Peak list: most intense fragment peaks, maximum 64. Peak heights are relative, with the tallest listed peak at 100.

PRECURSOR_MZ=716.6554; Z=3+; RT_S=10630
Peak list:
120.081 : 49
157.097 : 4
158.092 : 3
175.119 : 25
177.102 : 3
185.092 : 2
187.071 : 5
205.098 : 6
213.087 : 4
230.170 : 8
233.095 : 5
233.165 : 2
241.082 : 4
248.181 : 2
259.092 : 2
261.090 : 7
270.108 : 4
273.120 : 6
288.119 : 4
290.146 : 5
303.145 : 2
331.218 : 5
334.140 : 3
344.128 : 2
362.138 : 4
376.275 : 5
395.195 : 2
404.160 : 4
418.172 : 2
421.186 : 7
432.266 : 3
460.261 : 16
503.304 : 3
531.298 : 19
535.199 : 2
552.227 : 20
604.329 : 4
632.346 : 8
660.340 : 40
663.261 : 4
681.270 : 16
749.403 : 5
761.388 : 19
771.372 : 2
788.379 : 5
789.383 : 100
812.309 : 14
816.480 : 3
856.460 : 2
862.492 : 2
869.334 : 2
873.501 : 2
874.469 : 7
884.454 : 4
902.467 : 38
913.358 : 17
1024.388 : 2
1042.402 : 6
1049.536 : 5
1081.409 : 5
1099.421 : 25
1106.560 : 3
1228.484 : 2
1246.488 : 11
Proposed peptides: {"(+229.16)-TEAEELFGETMEMMDR": "confident, 99%"}
PTMs: a TMT 6/10/11-plex tag on the N-terminus; Molecular formula: C86[13C]4H143N20[15N]O33S3; Mass error: +0.9 ppm; Bonds covered: 15 of 15; Protein match: Laminin subunit beta-3 (LAMB3, Q13751); Organism: Homo sapiens; Stretches of unproven order: none
Ions assigned:
120.081	imm F
158.092	y1-NH3
175.119	y1
177.102	internal FG-CO
187.071	internal GE
205.098	internal FG
230.170	whole tag
233.095	internal TM
241.082	internal EE-H2O
259.092	internal EE
261.090	internal ME
270.108	internal GET-H2O
273.120	y2-NH3
288.119	internal GET
290.146	y2
331.218	b1
334.140	internal FGE
344.128	internal ETM-H2O
362.138	internal ETM
404.160	y3-NH3
421.186	y3
432.266	a2
460.261	b2
503.304	a3
531.298	b3
535.199	y4-NH3
552.227	y4
632.346	a4
660.340	b4
663.261	y5-H2O
681.270	y5
761.388	a5
771.372	b5-H2O
789.383	b5
812.309	y6
874.469	a6
884.454	b6-H2O
902.467	b6
913.358	y7
1024.388	y8-H2O
1042.402	y8
1049.536	b7
1081.409	y9-H2O
1099.421	y9
1106.560	b8
1228.484	y10-H2O
1246.488	y10

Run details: Sample organism: Homo sapiens. Conditions of this sample: material: lung tissue; clinical group: never-smoker lung adenocarcinoma without EGFR or ALK alteration; extract: tryptic peptides, high-pH reversed-phase fraction, global proteome; fraction: 10. For digestion, trypsin was used. The instrument was Q Exactive, and the fragmentation method was HCD.